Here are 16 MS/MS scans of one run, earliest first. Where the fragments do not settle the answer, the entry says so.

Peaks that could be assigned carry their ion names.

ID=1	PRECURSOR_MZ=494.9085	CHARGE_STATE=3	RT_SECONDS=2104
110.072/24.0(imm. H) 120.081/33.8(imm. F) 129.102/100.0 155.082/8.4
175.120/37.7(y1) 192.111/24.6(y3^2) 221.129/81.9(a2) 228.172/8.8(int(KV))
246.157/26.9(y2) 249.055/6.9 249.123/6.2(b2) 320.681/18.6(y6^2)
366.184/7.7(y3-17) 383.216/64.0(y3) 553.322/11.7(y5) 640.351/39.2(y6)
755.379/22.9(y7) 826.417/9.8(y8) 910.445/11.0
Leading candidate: TFKVT(ph)ADSGIHAR, probability 0.60; else T(ph)FKVTADSGIHAR, probability 0.35
Localization is not certain.

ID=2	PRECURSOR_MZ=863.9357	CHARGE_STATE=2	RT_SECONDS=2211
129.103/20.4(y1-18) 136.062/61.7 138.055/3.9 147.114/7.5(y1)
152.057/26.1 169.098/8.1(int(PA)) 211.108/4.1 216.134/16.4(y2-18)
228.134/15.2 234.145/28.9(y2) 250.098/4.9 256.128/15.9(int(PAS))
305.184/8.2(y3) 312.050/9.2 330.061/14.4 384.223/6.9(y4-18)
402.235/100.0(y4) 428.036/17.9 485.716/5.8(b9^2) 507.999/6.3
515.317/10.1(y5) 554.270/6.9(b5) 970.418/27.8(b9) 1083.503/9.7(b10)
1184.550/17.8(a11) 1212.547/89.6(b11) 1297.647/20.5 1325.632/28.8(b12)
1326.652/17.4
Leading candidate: GRN(deam)PQTGEEIEIPASK, probability 0.70; else GRNPQ(deam)TGEEIEIPASK, probability 0.25
Localization is not certain.

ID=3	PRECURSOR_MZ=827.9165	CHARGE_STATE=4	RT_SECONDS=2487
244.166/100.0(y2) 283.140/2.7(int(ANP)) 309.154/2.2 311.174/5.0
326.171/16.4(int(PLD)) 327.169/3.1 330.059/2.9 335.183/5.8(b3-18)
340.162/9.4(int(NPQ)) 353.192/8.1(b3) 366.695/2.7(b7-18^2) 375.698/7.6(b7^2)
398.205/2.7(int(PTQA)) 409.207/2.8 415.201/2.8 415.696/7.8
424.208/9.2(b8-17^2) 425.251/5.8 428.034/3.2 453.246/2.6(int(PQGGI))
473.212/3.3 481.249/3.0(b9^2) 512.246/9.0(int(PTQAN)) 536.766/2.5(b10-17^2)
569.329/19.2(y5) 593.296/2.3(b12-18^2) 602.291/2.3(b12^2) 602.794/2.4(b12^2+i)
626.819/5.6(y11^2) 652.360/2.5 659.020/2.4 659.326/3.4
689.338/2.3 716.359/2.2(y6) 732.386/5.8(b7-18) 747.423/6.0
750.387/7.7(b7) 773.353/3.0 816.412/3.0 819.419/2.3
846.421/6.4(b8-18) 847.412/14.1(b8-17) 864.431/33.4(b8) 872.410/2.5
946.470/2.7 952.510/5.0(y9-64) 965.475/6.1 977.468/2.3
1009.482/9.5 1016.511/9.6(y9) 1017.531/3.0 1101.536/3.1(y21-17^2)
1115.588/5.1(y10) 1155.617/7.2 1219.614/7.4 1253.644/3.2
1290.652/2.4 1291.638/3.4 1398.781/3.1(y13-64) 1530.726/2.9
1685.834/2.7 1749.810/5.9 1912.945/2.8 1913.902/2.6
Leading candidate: HSKPTQANPQGGISNQEAPIHVSNVM(ox)PLDPK as its M+1 isotope, probability 0.45; else HSKPTQANPQGGISN(deam)QEAPIHVSNVM(ox)PLDPK, probability 0.20; else HSKPTQANPQ(deam)GGISNQEAPIHVSNVM(ox)PLDPK, probability 0.20; else HSKPTQANPQGGISNQ(deam)EAPIHVSNVM(ox)PLDPK, probability 0.05

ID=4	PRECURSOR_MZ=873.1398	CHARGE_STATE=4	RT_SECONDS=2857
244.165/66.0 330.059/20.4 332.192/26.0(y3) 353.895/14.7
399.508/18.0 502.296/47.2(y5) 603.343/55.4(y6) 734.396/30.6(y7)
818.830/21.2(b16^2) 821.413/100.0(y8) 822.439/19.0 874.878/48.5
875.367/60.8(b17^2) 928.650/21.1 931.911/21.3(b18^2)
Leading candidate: N(deam)NNAM(ox)DDQGHGTHVAGIIAAQSDNGYSMTGLNAK, probability 0.20; else NN(deam)NAM(ox)DDQGHGTHVAGIIAAQSDNGYSMTGLNAK, probability 0.15; else NNN(deam)AM(ox)DDQGHGTHVAGIIAAQSDNGYSMTGLNAK, probability 0.15
Localization is not certain.

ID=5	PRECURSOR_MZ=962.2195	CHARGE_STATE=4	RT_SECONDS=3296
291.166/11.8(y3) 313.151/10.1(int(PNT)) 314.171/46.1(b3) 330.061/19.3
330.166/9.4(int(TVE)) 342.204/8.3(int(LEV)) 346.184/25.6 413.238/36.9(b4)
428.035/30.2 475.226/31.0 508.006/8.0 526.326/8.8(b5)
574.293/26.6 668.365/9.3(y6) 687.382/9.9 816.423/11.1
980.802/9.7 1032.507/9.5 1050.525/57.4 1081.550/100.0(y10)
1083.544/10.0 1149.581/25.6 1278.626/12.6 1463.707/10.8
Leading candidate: ALEVLSQSTSAGTDHGYSSATQTVELEPNTTYTLSGK as its M+2 isotope, probability 0.60

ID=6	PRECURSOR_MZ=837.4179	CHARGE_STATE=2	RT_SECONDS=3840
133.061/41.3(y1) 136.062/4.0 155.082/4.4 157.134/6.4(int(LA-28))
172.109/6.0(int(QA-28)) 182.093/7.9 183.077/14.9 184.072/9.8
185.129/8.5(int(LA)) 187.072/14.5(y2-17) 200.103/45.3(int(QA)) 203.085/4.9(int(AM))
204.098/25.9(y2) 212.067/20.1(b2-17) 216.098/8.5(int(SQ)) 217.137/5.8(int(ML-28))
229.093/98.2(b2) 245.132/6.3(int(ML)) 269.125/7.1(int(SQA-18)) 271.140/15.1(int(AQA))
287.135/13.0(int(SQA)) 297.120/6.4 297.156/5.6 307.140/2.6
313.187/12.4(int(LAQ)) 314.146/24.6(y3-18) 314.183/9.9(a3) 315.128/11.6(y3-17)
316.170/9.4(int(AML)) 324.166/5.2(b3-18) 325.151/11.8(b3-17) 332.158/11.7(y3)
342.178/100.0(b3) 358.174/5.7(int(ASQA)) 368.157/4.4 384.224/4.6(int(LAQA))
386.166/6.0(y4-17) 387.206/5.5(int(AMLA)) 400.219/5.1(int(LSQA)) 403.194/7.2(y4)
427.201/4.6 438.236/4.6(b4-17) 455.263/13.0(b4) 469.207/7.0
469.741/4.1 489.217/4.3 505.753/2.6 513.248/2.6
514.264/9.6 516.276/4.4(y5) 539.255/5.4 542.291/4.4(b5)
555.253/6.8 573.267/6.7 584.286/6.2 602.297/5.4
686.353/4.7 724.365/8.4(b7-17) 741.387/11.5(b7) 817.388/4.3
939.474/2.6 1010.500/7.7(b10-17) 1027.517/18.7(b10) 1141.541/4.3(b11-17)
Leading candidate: NNILSQASQAMLAQAN, probability 0.99

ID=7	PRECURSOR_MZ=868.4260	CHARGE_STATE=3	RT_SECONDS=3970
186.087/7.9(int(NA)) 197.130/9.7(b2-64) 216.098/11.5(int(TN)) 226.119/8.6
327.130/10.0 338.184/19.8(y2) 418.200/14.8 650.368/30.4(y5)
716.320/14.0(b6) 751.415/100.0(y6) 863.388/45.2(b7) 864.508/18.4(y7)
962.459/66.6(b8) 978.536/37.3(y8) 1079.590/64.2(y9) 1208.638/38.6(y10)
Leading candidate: M(ox)LGHNFFVFTNAETNLTNVVYR, probability 0.90

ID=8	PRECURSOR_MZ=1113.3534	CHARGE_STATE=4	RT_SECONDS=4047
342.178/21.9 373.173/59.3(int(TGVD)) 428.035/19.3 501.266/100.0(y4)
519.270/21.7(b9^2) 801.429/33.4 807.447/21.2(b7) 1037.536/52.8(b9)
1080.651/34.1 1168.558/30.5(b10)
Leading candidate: VQVEHTITEMITGVDIVQTQILVAQGHSLHSKKVNIPEQK as its M+2 isotope, probability 0.25; else VQVEHTITEMITGVDIVQTQILVAQGHSLHSKKVN(deam)IPEQK as its M+1 isotope, probability 0.15; else VQVEHTITEMITGVDIVQTQILVAQ(deam)GHSLHSKKVNIPEQK as its M+1 isotope, probability 0.05; else VQVEHTITEMITGVDIVQTQ(deam)ILVAQGHSLHSKKVNIPEQK as its M+1 isotope, probability 0.05
Deamidation and a 13C precursor both add about 1 Da.

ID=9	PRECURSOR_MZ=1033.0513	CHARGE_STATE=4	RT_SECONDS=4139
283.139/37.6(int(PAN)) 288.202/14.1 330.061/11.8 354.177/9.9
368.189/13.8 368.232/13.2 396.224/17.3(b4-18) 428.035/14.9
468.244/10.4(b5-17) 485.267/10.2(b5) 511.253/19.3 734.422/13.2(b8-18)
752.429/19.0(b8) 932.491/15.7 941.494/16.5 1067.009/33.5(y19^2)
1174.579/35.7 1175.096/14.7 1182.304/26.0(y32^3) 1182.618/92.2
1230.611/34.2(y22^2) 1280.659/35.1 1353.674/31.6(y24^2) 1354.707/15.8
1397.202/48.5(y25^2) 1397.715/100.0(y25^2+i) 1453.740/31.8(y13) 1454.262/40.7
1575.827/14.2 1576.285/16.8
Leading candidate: VNLSAVPANIDKISFVITIHDAEARSQNFGQVSNAFVR as its M+1 isotope, probability 0.55

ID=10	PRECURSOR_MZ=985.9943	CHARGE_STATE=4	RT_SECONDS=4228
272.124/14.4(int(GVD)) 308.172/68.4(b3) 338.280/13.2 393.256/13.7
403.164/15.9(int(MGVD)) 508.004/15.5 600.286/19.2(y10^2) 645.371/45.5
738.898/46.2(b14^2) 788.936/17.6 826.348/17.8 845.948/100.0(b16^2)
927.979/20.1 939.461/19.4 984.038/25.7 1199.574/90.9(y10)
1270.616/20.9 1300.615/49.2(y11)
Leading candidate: IGHIVEARVLEAMGVDYIDESEVLTPADEEFHLNK as its M+2 isotope, probability 0.60

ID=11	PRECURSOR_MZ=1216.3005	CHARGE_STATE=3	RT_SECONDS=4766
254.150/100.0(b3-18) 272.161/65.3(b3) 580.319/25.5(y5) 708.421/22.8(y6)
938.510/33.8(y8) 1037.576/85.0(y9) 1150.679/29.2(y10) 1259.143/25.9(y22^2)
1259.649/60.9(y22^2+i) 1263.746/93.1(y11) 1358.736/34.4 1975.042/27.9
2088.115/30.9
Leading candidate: GITLTDDDVVVGMEILEEESHVLIVTEKGYGKR as its M+2 isotope, probability 0.90

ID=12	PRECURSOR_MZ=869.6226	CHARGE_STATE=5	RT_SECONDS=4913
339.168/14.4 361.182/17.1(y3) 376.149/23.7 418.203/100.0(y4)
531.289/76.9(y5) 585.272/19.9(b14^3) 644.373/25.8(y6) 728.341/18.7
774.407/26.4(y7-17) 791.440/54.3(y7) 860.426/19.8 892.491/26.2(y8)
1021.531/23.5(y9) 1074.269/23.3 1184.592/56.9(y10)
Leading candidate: M(ox)QEVSHEEIVDRFHLLYQLEN(deam)GSWTVYETFLLGRGE as its M+2 isotope, probability 0.75; else M(ox)QEVSHEEIVDRFHLLYQLENGSWTVYETFLLGRGE as its M+3 isotope, probability 0.10
Deamidation and a 13C precursor both add about 1 Da.

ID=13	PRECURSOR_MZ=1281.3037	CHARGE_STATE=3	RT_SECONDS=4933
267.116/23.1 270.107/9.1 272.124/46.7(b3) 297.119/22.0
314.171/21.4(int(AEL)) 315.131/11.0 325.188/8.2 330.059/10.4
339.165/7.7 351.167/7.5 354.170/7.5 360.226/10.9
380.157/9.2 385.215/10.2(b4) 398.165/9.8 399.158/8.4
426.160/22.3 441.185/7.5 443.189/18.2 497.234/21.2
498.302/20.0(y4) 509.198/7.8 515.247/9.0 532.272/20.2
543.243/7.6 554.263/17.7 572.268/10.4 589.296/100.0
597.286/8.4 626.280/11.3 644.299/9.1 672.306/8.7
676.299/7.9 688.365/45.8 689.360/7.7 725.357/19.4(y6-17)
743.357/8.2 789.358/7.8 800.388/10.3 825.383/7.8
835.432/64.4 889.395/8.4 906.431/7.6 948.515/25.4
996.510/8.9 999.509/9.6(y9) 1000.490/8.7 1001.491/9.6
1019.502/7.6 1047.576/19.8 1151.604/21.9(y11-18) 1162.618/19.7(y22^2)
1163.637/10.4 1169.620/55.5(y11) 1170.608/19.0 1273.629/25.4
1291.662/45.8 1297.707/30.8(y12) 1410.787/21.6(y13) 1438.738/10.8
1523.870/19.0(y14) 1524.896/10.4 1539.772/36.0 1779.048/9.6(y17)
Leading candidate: AAELEGEFAELN(deam)GWEAESEAAILLKGLGISEDLHTK, probability 0.85

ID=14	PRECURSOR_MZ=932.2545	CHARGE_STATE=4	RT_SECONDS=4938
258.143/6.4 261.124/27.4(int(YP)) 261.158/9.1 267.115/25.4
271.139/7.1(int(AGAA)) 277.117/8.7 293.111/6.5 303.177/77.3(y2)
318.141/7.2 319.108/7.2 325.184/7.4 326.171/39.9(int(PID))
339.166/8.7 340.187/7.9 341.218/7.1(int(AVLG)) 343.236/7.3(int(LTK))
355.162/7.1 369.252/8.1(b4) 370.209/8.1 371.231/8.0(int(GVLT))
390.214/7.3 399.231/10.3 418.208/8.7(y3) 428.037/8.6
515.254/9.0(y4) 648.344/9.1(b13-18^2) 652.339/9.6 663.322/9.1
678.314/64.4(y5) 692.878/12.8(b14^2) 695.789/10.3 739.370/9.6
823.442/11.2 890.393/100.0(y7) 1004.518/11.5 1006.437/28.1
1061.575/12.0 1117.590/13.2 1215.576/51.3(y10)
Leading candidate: VGVLTKPSLEMSAAVLGVLKAGAAFVPIDPDYPDQR as its M+1 isotope, probability 0.60

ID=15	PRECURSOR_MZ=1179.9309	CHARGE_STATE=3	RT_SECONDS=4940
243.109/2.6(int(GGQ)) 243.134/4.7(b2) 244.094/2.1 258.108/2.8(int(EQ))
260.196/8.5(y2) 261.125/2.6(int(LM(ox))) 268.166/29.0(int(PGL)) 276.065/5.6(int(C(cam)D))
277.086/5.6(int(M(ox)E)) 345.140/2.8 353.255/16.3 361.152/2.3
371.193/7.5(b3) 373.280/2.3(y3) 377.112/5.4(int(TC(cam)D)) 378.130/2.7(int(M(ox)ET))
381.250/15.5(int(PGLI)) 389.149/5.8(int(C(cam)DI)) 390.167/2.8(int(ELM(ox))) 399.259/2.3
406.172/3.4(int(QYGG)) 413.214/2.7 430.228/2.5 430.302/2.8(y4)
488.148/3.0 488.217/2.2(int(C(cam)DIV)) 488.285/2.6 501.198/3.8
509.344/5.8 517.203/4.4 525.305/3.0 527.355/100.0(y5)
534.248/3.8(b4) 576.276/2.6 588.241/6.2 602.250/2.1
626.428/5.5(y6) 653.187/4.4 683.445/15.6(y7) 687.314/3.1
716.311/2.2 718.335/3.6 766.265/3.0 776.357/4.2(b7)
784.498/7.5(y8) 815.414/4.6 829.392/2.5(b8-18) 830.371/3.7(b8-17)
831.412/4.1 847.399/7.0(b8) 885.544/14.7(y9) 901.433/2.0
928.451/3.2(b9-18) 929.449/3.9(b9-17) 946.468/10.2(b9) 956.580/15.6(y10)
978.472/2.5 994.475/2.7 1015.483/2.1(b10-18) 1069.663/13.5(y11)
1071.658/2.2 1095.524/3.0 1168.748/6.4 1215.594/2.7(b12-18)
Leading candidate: LEQYGGQAVSSIEELM(ox)ETC(cam)DIVIATTGVPGLIK, probability 0.99

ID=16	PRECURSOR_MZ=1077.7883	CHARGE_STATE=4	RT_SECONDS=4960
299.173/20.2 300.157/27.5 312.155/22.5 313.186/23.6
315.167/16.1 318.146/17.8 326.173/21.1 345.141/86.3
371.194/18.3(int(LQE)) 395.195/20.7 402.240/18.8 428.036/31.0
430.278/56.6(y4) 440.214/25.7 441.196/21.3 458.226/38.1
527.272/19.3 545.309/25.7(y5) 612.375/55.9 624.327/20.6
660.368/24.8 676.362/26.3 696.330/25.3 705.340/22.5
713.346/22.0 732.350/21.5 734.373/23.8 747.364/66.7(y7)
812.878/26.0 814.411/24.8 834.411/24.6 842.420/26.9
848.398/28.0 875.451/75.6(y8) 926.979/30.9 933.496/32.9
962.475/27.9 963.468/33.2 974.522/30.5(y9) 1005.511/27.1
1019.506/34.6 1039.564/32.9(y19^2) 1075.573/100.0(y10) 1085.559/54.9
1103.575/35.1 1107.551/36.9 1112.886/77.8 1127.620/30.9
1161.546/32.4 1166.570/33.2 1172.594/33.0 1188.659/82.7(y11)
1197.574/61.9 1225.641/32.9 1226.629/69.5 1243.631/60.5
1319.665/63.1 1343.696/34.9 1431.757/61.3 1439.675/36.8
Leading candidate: AQFGGQRFGEMEVWALEAYGAAYTLQEILTVKSDDVVGR as its M+3 isotope, probability 0.40; else AQ(deam)FGGQRFGEMEVWALEAYGAAYTLQEILTVKSDDVVGR as its M+2 isotope, probability 0.10; else AQFGGQ(deam)RFGEMEVWALEAYGAAYTLQEILTVKSDDVVGR as its M+2 isotope, probability 0.10
Deamidation and a 13C precursor both add about 1 Da.

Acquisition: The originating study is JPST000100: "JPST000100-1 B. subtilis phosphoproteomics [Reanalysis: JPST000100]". The sample was prepared from Bacillus subtilis. Sample conditions: extract: phosphopeptide enrichment. Protein cleavage by trypsin. Measured on TripleTOF 5600.